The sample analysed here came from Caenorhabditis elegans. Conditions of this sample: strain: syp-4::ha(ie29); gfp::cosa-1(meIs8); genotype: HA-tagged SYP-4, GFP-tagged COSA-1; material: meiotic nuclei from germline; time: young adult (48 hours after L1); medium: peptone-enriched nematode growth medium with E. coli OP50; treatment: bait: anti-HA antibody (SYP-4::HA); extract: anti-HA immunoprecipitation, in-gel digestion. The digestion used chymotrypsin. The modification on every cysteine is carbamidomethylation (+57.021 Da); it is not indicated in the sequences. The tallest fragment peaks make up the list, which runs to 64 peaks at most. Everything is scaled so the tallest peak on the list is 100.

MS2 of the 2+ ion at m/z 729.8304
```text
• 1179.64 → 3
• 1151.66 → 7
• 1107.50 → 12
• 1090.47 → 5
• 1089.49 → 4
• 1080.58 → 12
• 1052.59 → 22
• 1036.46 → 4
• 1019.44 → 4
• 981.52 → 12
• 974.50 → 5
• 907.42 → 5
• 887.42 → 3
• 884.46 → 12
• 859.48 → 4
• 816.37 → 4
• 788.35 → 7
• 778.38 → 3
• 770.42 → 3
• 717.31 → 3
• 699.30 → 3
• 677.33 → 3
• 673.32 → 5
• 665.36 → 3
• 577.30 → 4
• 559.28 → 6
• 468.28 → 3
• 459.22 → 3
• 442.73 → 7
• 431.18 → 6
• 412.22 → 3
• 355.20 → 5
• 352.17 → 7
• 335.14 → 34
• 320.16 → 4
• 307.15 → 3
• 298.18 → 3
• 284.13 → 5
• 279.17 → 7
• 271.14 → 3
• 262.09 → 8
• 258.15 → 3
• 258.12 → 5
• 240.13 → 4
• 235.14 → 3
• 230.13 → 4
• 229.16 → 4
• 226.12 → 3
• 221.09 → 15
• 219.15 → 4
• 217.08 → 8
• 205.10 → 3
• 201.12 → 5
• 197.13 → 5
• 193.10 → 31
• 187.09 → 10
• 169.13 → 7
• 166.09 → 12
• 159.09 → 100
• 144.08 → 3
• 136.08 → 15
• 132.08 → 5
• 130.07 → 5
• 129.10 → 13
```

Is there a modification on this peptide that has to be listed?
No, there is none to report.

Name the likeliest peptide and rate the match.
GYVDNKTEEAWF (confidence 0.99)

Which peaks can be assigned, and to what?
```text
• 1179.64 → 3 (none)
• 1151.66 → 7 (none)
• 1107.50 → 12 (b10)
• 1090.47 → 5 (b10-NH3)
• 1089.49 → 4 (b10-H2O)
• 1080.58 → 12 (none)
• 1052.59 → 22 (none)
• 1036.46 → 4 (b9)
• 1019.44 → 4 (b9-NH3)
• 981.52 → 12 (none)
• 974.50 → 5 (none)
• 907.42 → 5 (b8)
• 887.42 → 3 (none)
• 884.46 → 12 (none)
• 859.48 → 4 (none)
• 816.37 → 4 (none)
• 788.35 → 7 (none)
• 778.38 → 3 (b7)
• 770.42 → 3 (none)
• 717.31 → 3 (none)
• 699.30 → 3 (none)
• 677.33 → 3 (b6)
• 673.32 → 5 (none)
• 665.36 → 3 (none)
• 577.30 → 4 (none)
• 559.28 → 6 (none)
• 468.28 → 3 (none)
• 459.22 → 3 (int DNKT)
• 442.73 → 7 (none)
• 431.18 → 6 (int TEEA)
• 412.22 → 3 (none)
• 355.20 → 5 (none)
• 352.17 → 7 (y2)
• 335.14 → 34 (none)
• 320.16 → 4 (b3)
• 307.15 → 3 (none)
• 298.18 → 3 (none)
• 284.13 → 5 (none)
• 279.17 → 7 (none)
• 271.14 → 3 (none)
• 262.09 → 8 (none)
• 258.15 → 3 (none)
• 258.12 → 5 (int AW)
• 240.13 → 4 (none)
• 235.14 → 3 (none)
• 230.13 → 4 (int AW-CO)
• 229.16 → 4 (none)
• 226.12 → 3 (none)
• 221.09 → 15 (b2)
• 219.15 → 4 (none)
• 217.08 → 8 (none)
• 205.10 → 3 (none)
• 201.12 → 5 (none)
• 197.13 → 5 (none)
• 193.10 → 31 (a2)
• 187.09 → 10 (none)
• 169.13 → 7 (none)
• 166.09 → 12 (y1)
• 159.09 → 100 (immonium W)
• 144.08 → 3 (none)
• 136.08 → 15 (immonium Y)
• 132.08 → 5 (none)
• 130.07 → 5 (none)
• 129.10 → 13 (none)
```

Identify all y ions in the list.
y1 and y2.